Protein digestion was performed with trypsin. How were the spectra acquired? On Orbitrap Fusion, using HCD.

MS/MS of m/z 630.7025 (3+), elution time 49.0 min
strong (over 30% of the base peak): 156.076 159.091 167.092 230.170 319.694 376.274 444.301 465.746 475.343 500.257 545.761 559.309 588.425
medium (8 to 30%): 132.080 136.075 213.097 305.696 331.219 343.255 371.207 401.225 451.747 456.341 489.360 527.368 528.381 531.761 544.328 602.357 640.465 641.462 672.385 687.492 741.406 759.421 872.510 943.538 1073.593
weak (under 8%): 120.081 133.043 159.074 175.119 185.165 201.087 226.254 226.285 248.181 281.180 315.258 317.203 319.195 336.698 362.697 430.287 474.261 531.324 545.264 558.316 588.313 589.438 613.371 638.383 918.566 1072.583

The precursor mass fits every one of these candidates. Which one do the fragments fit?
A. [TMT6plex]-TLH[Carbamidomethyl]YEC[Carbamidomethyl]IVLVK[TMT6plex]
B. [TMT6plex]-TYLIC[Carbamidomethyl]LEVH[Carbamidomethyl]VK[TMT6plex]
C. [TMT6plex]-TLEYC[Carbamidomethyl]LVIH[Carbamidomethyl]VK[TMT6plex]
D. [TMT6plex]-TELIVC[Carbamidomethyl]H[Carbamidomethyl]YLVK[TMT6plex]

Selected: A, [TMT6plex]-TLH[Carbamidomethyl]YEC[Carbamidomethyl]IVLVK[TMT6plex].

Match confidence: 90%
Labelled peaks: y1 376.274 | y2 475.343 | y3 588.425 | y4 687.492 | b1 331.219 | b2 444.301 | b3 638.383 | b3^2 319.694 | b4^2 401.225 | b5^2 465.746 | b6^2 545.761 | imm(C(cam)) 133.043 | imm(Y) 136.075 | intact tag 230.170